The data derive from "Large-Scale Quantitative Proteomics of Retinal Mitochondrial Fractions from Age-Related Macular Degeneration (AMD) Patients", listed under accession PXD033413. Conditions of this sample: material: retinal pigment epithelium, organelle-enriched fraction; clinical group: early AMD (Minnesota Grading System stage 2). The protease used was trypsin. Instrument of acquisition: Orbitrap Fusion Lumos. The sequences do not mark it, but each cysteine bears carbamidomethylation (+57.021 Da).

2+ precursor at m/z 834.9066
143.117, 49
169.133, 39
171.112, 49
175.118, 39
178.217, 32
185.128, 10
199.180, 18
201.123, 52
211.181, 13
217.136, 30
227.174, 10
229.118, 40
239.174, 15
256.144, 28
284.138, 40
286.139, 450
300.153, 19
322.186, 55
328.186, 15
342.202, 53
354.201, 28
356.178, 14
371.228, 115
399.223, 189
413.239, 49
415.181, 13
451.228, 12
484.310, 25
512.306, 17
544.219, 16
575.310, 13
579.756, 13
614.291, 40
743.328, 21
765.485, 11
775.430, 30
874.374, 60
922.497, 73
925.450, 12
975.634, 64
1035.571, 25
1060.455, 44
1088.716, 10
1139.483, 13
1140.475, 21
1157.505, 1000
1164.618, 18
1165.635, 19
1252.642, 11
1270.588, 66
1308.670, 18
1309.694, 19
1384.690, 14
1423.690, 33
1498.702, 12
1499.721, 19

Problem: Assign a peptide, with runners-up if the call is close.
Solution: AVDLIPWMEYEFR - 99%

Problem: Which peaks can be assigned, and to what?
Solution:
* 175.118 = y1 +R
* 322.186 = y2 +F
* 451.228 = y3 +E
* 614.291 = y4 +Y
* 743.328 = y5 +E
* 874.374 = y6 +M
* 1060.455 = y7 +W
* 1157.505 = y8 +P
* 1270.588 = y9 +I
* 1498.702 = y11 +DL
* 171.112 = b2 +AV
* 286.139 = b3 +D
* 399.223 = b4 +L
* 512.306 = b5 +I
* 1140.475 = y8-NH3
* 143.117 = a2
* 371.228 = a4
* 484.310 = a5
* 199.180 = int. LI-CO
* 201.123 = int. DL-CO
* 227.174 = int. LI
* 229.118 = int. DL
* 256.144 = int. PW-CO
* 284.138 = int. PW
* 328.186 = int. VDL
* 342.202 = int. DLI
* 415.181 = int. PWM
* 544.219 = int. PWME

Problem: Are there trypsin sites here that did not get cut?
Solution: No missed sites.

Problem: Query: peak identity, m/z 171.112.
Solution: m/z: 171.112 | Ion: b2 | Description: the first 2 residues (AV), charge 1+

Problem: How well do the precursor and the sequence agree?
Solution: The calculated value is m/z 834.9082, and the resulting error is -1.9 ppm.